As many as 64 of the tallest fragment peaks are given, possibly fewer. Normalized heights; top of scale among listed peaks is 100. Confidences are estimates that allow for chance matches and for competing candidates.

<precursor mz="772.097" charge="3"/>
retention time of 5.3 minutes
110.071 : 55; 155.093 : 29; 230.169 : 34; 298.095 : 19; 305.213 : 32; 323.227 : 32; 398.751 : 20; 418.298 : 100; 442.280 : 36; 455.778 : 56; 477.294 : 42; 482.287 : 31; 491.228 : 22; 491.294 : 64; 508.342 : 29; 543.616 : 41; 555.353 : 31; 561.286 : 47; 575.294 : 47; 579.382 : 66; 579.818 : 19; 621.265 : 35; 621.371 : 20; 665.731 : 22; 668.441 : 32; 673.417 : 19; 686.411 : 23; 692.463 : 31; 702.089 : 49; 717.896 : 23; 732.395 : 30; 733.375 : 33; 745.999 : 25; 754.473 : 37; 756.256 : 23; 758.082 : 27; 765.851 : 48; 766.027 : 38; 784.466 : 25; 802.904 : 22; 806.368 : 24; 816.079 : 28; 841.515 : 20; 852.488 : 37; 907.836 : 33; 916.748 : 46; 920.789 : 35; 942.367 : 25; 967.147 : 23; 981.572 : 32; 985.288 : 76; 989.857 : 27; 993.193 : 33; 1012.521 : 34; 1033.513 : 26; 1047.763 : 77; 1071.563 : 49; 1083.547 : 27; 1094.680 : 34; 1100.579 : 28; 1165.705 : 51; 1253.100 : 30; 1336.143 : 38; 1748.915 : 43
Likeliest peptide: [TMTpro]-HIIQNALAHC[Carbamidomethyl]C[Carbamidomethyl]LAGK[TMTpro]
Estimated probability: 99%
Chemical formula: C88[13C]14H170N26[15N]4O26S2; Bond coverage: 13 of 14; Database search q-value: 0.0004; Protein's organism: Homo sapiens; Precursor neutral mass: 2313.269 Da; Residues whose order the peaks leave open: G14-K15
Assignments: H immonium 110.071 | intact tag 305.213 | b4(2+) 398.751 | b1 442.280 | b5(2+) 455.778 | b6-H2O(2+) 482.287 | b6(2+) 491.294 | y2 508.342 | b2 555.353 | y7(2+) 575.294 | y3 579.382 | b3 668.441 | y4 692.463 | b11-H2O(2+) 802.904 | y5 852.488 | b6 981.572 | y6 1012.521 | b7 1094.680 | b8 1165.705

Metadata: This one is from Homo sapiens. Conditions of this sample: run type: fraction series; material: spinal cord tissue; extract: high-pH reversed-phase peptide fraction; fraction: 28. The peptides come from proteins digested with trypsin. These are HCD spectra acquired on Orbitrap Astral.